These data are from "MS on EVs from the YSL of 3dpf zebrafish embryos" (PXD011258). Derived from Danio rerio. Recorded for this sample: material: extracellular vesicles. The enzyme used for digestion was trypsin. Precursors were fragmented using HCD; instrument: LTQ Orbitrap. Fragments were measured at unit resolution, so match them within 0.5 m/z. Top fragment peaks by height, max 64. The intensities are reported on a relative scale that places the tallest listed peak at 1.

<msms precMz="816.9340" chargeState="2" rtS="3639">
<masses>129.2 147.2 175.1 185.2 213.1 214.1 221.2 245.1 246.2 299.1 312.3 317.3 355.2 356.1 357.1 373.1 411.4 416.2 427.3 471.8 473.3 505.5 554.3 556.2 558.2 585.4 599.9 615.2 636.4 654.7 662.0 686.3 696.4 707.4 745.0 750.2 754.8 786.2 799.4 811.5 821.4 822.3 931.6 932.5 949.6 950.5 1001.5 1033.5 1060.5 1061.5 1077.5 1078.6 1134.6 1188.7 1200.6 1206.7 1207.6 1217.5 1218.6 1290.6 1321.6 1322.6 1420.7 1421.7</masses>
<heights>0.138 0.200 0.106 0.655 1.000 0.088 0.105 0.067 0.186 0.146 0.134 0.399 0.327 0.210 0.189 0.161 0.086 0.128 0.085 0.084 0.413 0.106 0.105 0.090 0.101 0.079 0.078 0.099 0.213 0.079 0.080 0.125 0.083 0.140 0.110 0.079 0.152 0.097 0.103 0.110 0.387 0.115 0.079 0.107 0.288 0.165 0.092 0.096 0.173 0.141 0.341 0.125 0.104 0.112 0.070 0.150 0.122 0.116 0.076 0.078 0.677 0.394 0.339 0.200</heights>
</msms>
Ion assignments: 147.2 = y(1) +K, 246.2 = y(2) +V, 317.3 = y(3) +A, 416.2 = y(4) +V, 473.3 = y(5) +G, 636.4 = y(6) +Y, 707.4 = y(7) +A, 821.4 = y(8) +N, 411.4 = y(8) 2+, 949.6 = y(9) +Q, 1077.5 = y(10) +Q, 1206.7 = y(11) +E, 1321.6 = y(12) +D, 1420.7 = y(13) +V, 213.1 = b(2) +VL, 312.3 = b(3) +V, 427.3 = b(4) +D, 556.2 = b(5) +E, 1217.5 = b(11), 931.6 = y(9)-H2O, 932.5 = y(9)-NH3, 1188.7 = y(11)-H2O, 1200.6 = b(11)-NH3, 185.2 = a(2), 822.3 = y(8) iso1, 950.5 = y(9) iso1, 1078.6 = y(10) iso1, 1207.6 = y(11) iso1, 1218.6 = b(11) iso1, 1322.6 = y(12) iso1, 1421.7 = y(13) iso1
Proposed peptide: VLVDEQQNAYGVAVK (confidence 0.99)
PTMs: none
Elemental formula: C72H117N19O24
Theoretical neutral mass: 1631.8519 Da
Precursor mass error: +1.0 ppm
Explained intensity: 66%
Cleavages seen: 13 of 14
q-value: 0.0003
From protein: Inactive all-trans-retinol 13,14-reductase precursor (retsatl, A0A8M1N8E2)
Location: 317-331
Taxon: Danio rerio
Order not shown by the fragments: V1-L2